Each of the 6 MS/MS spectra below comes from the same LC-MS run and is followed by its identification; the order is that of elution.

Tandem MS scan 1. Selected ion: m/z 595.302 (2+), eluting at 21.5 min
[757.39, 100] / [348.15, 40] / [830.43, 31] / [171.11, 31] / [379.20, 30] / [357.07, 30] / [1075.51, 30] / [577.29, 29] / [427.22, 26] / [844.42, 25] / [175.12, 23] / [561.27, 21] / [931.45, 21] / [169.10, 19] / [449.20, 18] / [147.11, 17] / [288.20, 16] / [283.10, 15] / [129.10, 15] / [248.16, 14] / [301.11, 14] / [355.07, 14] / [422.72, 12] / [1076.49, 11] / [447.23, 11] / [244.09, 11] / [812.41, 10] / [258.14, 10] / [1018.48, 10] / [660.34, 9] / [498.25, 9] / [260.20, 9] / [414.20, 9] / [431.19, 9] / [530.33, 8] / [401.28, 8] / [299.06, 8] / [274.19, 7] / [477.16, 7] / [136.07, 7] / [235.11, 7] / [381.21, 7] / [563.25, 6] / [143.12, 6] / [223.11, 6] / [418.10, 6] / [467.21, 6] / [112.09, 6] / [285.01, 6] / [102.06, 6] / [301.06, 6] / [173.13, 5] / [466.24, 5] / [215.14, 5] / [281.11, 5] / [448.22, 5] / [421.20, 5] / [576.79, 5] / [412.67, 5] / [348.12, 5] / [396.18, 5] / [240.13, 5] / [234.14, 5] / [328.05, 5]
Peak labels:
| m/z | ion |
|---|---|
| 175.12 | y_1+ +R |
| 447.23 | y_4+ +GNT |
| 561.27 | y_5+ +N |
| 660.34 | y_6+ +V |
| 757.39 | y_7+ +P |
| 379.20 | y_7++ |
| 844.42 | y_8+ +S |
| 422.72 | y_8++ |
| 931.45 | y_9+ +S |
| 1018.48 | y_10+ +S |
| 1075.51 | y_11+ +G |
| 171.11 | b_2+ +IG |
| 258.14 | b_3+ +S |
| 240.13 | b_3-H2O+ |
| 414.20 | b_5-H2O+ |
| 143.12 | a_2+ |
| 112.09 | Imm-R-NH3 |
Candidates:
1) IGSSSPVNGNTR at M+1, 99%
Molecular formula: C47H81N17O19
Species: Marchantia polymorpha

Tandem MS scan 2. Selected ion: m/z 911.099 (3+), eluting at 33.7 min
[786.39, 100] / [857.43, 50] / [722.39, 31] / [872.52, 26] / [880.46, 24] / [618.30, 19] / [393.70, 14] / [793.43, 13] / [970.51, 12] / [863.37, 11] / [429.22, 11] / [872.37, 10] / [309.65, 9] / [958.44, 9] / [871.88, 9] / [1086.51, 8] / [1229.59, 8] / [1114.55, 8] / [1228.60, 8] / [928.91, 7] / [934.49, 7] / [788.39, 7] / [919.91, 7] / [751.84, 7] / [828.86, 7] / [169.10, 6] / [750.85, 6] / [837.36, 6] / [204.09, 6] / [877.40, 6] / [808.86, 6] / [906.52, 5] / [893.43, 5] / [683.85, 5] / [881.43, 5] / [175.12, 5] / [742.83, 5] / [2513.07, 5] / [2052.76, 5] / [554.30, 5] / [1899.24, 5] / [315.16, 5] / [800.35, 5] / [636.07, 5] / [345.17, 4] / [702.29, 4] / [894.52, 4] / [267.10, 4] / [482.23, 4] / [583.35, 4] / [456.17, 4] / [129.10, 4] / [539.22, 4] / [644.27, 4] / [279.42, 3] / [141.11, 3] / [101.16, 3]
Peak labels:
| m/z | ion |
|---|---|
| 175.12 | y_1+ +R |
| 618.30 | y_5+ |
| 309.65 | y_5++ |
| 345.17 | y_6++ +A |
| 786.39 | y_7+ +P |
| 393.70 | y_7++ |
| 857.43 | y_8+ +A |
| 429.22 | y_8++ |
| 970.51 | y_9+ +I |
| 1114.55 | y_11+ +GS |
| 1228.60 | y_12+ +N |
| 315.16 | b_4+ |
| 702.29 | b_7+ +EEE |
| 958.44 | b_10+ +GKA |
| 1086.51 | b_11+ +Q |
| 751.84 | b_15++ |
| 808.86 | b_16++ +N |
| 837.36 | b_17++ +G |
| 554.30 | y_5-CH4SO+ |
| 722.39 | y_7-CH4SO+ |
| 793.43 | y_8-CH4SO+ |
| 906.52 | y_9-CH4SO+ |
| 742.83 | b_15-H2O++ |
| 800.35 | b_16-NH3++ |
| 828.86 | b_17-NH3++ |
| 871.88 | b_18-H2O++ |
| 872.37 | b_18-NH3++ |
| 928.91 | b_19-NH3++ |
| 129.10 | a_2+ |
| 169.10 | internal-AP |
Candidates:
1) VGGTEEEGKAQSNSQNGSIAPAPAM[Oxidation]QR at M+1, 95%
Molecular formula: C109H180N36O44S

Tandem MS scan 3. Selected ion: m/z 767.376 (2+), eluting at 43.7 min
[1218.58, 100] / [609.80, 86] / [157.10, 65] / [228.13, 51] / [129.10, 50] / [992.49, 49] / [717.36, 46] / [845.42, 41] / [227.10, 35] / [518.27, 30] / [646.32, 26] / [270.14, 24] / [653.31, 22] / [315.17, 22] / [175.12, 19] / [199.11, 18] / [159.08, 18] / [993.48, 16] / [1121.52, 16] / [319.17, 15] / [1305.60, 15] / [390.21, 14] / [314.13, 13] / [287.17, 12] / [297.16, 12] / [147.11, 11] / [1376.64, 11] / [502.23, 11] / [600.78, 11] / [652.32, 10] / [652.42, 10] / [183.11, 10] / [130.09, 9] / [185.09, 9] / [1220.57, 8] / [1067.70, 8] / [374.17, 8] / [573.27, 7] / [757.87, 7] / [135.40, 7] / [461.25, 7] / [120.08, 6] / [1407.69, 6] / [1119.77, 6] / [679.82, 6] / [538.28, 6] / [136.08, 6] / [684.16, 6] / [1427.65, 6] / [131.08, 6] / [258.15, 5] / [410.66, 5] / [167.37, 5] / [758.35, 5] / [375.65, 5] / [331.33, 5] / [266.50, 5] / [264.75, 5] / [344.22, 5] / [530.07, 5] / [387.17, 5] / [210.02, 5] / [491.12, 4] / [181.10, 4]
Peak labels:
| m/z | ion |
|---|---|
| 175.12 | y_1+ +R |
| 319.17 | y_3+ +GS |
| 390.21 | y_4+ +A |
| 461.25 | y_5+ +A |
| 518.27 | y_6+ +G |
| 646.32 | y_7+ +Q |
| 717.36 | y_8+ +A |
| 845.42 | y_9+ +Q |
| 992.49 | y_10+ +F |
| 1121.52 | y_11+ +E |
| 1218.58 | y_12+ +P |
| 609.80 | y_12++ |
| 1305.60 | y_13+ +S |
| 653.31 | y_13++ |
| 1376.64 | y_14+ +A |
| 157.10 | b_2+ +GV |
| 228.13 | b_3+ +A |
| 315.17 | b_4+ +S |
| 679.82 | y_14-H2O++ |
| 297.16 | b_4-H2O+ |
| 129.10 | a_2+ |
| 287.17 | a_4+ |
| 757.87 | p-H2O++ |
| 758.35 | p-NH3++ |
| 131.08 | internal-AS-CO |
| 159.08 | internal-AS |
| 185.09 | internal-SP |
| 199.11 | internal-PE-CO |
| 227.10 | internal-PE |
| 258.15 | internal-VAS |
| 314.13 | internal-SPE |
| 374.17 | internal-PEF |
| 502.23 | internal-PEFQ |
| 573.27 | internal-PEFQA |
| 120.08 | Imm-F |
Candidates:
1) GVASPEFQAQGAAGSR at M+1, 99%
Molecular formula: C64H101N21O23

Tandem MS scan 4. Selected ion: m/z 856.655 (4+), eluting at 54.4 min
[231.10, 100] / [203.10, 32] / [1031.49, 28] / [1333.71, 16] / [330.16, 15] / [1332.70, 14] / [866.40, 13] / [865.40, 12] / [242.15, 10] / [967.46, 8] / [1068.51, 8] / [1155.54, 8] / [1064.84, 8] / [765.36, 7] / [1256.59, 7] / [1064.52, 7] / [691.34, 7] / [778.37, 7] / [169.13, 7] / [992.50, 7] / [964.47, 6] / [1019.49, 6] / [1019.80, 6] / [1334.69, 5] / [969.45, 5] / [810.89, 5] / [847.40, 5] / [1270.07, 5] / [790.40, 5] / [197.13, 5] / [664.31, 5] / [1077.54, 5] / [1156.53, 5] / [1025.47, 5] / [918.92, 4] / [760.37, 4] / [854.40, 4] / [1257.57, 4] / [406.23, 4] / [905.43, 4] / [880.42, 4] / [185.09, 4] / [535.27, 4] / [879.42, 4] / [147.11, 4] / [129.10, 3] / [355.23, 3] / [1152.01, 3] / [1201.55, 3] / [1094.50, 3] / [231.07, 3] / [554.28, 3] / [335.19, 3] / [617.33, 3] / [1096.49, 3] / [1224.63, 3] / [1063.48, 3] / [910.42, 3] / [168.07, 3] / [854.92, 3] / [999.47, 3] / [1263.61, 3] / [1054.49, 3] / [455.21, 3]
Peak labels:
| m/z | ion |
|---|---|
| 147.11 | y_1+ +K |
| 335.19 | y_3+ +ST |
| 406.23 | y_4+ +A |
| 535.27 | y_5+ +E |
| 664.31 | y_6+ +E |
| 765.36 | y_7+ +T |
| 866.40 | y_8+ +T |
| 967.46 | y_9+ +T |
| 1068.51 | y_10+ +T |
| 1155.54 | y_11+ +S |
| 1256.59 | y_12+ +T |
| 1094.50 | y_21++ |
| 1152.01 | y_22++ +N[Deamidated] |
| 1201.55 | y_23++ +V |
| 1270.07 | y_24++ +H |
| 1031.49 | y_29+++ |
| 1064.52 | y_30+++ +V |
| 231.10 | b_2+ +TE |
| 330.16 | b_3+ +V |
| 129.10 | y_1-H2O+ |
| 203.10 | a_2+ |
| 169.13 | internal-VP-CO |
| 197.13 | internal-VP |
| 455.21 | internal-PVEE |
| 554.28 | internal-PVEEV |
| 691.34 | internal-PVEEVH |
Candidates:
1) TEVPVEEVHVN[Deamidated]GTAKQETSETSTTTTEEASTK at M+2, 90%
Molecular formula: C140H229N37O62
Species: Marchantia polymorpha

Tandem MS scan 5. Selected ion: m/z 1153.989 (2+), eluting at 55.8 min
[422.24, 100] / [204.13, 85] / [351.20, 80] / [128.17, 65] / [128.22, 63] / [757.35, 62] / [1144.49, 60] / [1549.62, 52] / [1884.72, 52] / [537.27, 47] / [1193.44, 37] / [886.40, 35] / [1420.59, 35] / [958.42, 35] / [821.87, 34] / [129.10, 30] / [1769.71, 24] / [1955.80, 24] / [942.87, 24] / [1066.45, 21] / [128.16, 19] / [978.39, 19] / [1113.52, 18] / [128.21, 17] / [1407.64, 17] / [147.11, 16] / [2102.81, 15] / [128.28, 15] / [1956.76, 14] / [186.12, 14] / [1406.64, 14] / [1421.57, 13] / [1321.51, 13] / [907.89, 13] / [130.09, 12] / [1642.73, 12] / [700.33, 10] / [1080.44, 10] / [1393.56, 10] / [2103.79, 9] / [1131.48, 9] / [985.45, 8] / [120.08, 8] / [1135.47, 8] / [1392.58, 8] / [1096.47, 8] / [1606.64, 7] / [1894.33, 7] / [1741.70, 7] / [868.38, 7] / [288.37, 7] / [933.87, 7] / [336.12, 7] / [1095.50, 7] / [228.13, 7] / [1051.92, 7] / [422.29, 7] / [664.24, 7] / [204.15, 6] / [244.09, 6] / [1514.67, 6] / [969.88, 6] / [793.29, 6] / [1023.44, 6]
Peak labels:
| m/z | ion |
|---|---|
| 147.11 | y_1+ +K |
| 204.13 | y_2+ +G |
| 351.20 | y_3+ +F |
| 422.24 | y_4+ +A |
| 537.27 | y_5+ +D |
| 700.33 | y_6+ +Y |
| 757.35 | y_7+ +G |
| 886.40 | y_8+ +E |
| 985.45 | y_9+ +V |
| 1113.52 | y_10+ +Q |
| 1642.73 | y_14+ |
| 821.87 | y_14++ |
| 907.89 | y_16++ +GD |
| 958.42 | y_17++ +T |
| 1066.45 | y_19++ +SE |
| 664.24 | b_7+ |
| 793.29 | b_8+ +E |
| 1193.44 | b_11+ +ERD |
| 1321.51 | b_12+ +Q |
| 1420.59 | b_13+ +V |
| 1549.62 | b_14+ +E |
| 1606.64 | b_15+ +G |
| 1769.71 | b_16+ +Y |
| 1884.72 | b_17+ +D |
| 942.87 | b_17++ |
| 1955.80 | b_18+ +A |
| 978.39 | b_18++ |
| 2102.81 | b_19+ +F |
| 1051.92 | b_19++ |
| 1080.44 | b_20++ +G |
| 129.10 | y_1-H2O+ |
| 130.09 | y_1-NH3+ |
| 186.12 | y_2-H2O+ |
| 868.38 | y_8-H2O+ |
| 1095.50 | y_10-H2O+ |
| 244.09 | b_3-H2O+ |
| 933.87 | b_17-H2O++ |
| 969.88 | b_18-NH3++ |
| 1392.58 | a_13+ |
| 1741.70 | a_16+ |
| 1144.49 | p-H2O++ |
| 228.13 | internal-QV |
| 336.12 | internal-GYD |
| 120.08 | Imm-F |
Candidates:
1) SSSETGDEERDQVEGYDAFGK at M+1, 99%
Molecular formula: C94H140N26O42

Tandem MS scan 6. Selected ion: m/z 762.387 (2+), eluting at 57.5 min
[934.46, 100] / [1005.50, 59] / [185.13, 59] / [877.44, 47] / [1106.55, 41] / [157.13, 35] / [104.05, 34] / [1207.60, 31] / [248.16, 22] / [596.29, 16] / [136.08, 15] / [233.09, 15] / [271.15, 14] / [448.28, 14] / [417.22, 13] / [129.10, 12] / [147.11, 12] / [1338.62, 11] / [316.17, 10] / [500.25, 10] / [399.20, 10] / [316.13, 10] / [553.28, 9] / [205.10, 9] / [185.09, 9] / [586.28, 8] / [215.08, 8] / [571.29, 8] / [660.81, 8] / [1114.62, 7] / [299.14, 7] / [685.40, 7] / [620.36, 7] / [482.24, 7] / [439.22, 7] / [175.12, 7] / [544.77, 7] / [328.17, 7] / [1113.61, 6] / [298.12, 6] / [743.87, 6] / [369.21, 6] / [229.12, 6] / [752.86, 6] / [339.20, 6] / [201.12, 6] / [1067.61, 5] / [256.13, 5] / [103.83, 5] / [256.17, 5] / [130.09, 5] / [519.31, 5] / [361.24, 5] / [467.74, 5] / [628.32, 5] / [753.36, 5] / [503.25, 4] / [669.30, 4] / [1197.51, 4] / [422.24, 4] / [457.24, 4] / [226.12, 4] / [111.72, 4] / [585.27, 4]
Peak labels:
| m/z | ion |
|---|---|
| 147.11 | y_1+ +K |
| 248.16 | y_2+ +T |
| 361.24 | y_3+ +I |
| 448.28 | y_4+ +S |
| 519.31 | y_5+ +A |
| 620.36 | y_6+ +T |
| 877.44 | y_8+ +PC[Carbamidomethyl] |
| 439.22 | y_8++ |
| 934.46 | y_9+ +G |
| 467.74 | y_9++ |
| 1005.50 | y_10+ +A |
| 503.25 | y_10++ |
| 1106.55 | y_11+ +T |
| 1207.60 | y_12+ +T |
| 1338.62 | y_13+ +M |
| 185.13 | b_2+ +AL |
| 316.17 | b_3+ +M |
| 417.22 | b_4+ +T |
| 129.10 | y_1-H2O+ |
| 130.09 | y_1-NH3+ |
| 544.77 | y_11-H2O++ |
| 660.81 | y_13-H2O++ |
| 399.20 | b_4-H2O+ |
| 500.25 | b_5-H2O+ |
| 571.29 | b_6-H2O+ |
| 628.32 | b_7-H2O+ |
| 157.13 | a_2+ |
| 201.12 | internal-SI |
| 205.10 | internal-MT-CO |
| 215.08 | internal-MT-H2O |
| 226.12 | internal-AGP |
| 233.09 | internal-MT |
| 104.05 | Imm-M |
Candidates:
1) ALMTTAGPC[Carbamidomethyl]TASITK at M+1, 99%
Molecular formula: C63H111N17O22S2

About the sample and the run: This one is from Marchantia polymorpha. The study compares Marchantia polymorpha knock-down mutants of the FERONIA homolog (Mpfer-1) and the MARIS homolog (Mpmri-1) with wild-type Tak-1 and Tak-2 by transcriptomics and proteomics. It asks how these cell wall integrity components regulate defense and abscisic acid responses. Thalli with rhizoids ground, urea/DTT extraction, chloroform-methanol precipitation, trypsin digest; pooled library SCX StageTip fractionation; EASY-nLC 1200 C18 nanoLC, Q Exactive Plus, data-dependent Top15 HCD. Digestion protease: trypsin. The instrument was Q Exactive Plus, and the fragmentation method was HCD.